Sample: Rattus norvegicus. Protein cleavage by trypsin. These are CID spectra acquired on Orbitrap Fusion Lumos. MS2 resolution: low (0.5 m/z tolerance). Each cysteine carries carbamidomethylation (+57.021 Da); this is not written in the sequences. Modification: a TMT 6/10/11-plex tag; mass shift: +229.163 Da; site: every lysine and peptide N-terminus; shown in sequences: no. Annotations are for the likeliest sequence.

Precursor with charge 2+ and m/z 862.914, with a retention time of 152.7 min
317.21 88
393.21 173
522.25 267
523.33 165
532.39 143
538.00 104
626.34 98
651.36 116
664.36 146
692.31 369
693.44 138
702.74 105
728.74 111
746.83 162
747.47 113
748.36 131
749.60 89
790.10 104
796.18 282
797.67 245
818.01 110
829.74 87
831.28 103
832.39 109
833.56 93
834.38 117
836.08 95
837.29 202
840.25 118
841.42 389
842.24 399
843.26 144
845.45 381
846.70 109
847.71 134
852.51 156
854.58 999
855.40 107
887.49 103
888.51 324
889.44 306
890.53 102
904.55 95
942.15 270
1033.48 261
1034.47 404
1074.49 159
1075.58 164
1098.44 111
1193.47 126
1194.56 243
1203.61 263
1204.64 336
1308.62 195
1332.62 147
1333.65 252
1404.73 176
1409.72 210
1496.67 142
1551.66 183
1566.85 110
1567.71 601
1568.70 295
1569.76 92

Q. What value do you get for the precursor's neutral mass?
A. With 1.00728 as the proton mass, (m/z − 1.00728) × 2 = 1723.813 Da.

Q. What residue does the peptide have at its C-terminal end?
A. Arginine, R.

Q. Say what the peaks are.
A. 393.21 y3+, 522.25 y4+, 651.36 y5+, 837.29 y6+, 1033.48 y8+, 1193.47 y9+, 317.21 b1+, 532.39 b3+, 692.31 b4+, 888.51 b6+, 1074.49 b7+, 1203.61 b8+, 1332.62 b9+, 664.36 a4+, 693.44 b4+ isotope

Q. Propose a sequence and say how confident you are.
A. STNCPVWEEAFR
Assignment confidence: 0.99

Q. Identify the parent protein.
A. Extended synaptotagmin-1 (Esyt1, Q9Z1X1), residues 511 to 522.